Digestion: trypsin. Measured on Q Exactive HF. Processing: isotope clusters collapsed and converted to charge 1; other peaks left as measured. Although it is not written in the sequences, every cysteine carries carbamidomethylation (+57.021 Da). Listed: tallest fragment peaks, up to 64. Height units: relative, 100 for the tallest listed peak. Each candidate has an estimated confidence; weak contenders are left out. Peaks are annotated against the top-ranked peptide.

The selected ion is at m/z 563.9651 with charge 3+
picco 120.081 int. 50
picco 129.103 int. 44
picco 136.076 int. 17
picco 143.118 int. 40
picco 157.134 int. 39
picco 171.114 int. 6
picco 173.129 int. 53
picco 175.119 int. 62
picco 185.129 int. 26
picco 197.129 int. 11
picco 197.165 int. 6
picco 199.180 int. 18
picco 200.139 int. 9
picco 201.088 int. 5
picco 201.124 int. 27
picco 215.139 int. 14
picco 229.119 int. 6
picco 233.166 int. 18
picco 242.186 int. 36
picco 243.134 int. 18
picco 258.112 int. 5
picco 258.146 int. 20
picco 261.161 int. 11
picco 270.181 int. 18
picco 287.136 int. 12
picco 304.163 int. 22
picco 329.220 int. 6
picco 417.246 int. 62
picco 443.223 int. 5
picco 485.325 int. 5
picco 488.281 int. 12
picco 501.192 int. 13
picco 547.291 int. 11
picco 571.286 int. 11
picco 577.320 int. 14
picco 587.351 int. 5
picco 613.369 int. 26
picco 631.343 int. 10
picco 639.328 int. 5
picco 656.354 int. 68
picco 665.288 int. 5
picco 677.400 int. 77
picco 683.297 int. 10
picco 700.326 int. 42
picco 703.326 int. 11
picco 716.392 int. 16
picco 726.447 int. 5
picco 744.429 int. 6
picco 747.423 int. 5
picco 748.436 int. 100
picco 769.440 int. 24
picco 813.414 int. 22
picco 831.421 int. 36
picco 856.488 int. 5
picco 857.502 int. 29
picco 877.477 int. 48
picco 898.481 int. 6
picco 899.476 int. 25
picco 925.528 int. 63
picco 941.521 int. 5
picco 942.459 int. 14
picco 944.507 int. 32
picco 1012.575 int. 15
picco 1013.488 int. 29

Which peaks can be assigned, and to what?
175.12 y1, 304.16 y2, 417.25 y3, 677.40 y5, 748.44 y6, 877.48 y7, 200.14 b2, 443.22 b4, 571.29 b5, 700.33 b6, 813.41 b7, 942.46 b8, 1013.49 b9, 287.14 y2-NH3, 547.29 y4-NH3, 683.30 b6-NH3, 501.19 int NEQE, 120.08 immonium F

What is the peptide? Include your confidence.
AKNEQELEAIFLER (confident)

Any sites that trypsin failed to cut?
Total missed: 1 (after K2).

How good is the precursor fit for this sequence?
The m/z should be 563.9651 in theory, so the error is +0.1 ppm.